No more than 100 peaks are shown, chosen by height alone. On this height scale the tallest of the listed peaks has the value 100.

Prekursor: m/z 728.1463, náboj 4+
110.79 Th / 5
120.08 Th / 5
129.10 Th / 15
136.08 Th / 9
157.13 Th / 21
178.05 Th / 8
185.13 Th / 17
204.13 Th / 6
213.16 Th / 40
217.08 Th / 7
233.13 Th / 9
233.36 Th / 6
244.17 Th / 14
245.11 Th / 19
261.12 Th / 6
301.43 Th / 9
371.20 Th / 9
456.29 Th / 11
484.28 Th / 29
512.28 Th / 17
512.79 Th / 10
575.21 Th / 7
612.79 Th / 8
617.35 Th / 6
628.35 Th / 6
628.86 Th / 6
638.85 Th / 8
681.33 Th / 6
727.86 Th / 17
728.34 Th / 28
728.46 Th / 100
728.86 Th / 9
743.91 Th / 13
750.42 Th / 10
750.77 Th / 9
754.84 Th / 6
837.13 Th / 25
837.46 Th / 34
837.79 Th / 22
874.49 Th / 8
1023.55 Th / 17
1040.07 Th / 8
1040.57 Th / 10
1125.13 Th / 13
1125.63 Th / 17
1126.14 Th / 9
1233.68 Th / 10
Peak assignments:
244.17,y2+
1023.55,y9+
512.28,y9++
1233.68,y11+
617.35,y11++
1040.07,y19++
1125.13,y21++
750.42,y21+++
837.13,y23+++
185.13,b2+
129.10,y1-H2O+
456.29,y4-NH3+
157.13,a2+
217.08,int(SE)
233.13,int(PY-CO)
261.12,int(PY)
136.08,Y immonium
512.79,y9++ M+1
837.46,y23+++ M+1
837.79,y23+++ M+2
1040.57,y19++ M+1
1125.63,y21++ M+1
Best hit: LASEPYGITTAHHLGKPLPPNNQTKPK [very likely]
Modifications: none; Monoisotopic mass: 2908.5559 Da; Mass error: +0.1 ppm; Matched intensity: 45%; Cleavages seen: 7 of 26; Protein's organism: Danio rerio

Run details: Sample source (organism): Danio rerio. Recorded for this sample: material: gastrointestinal tract. Digestion protease: trypsin. Fragment spectra were generated by HCD and measured on Q Exactive HF.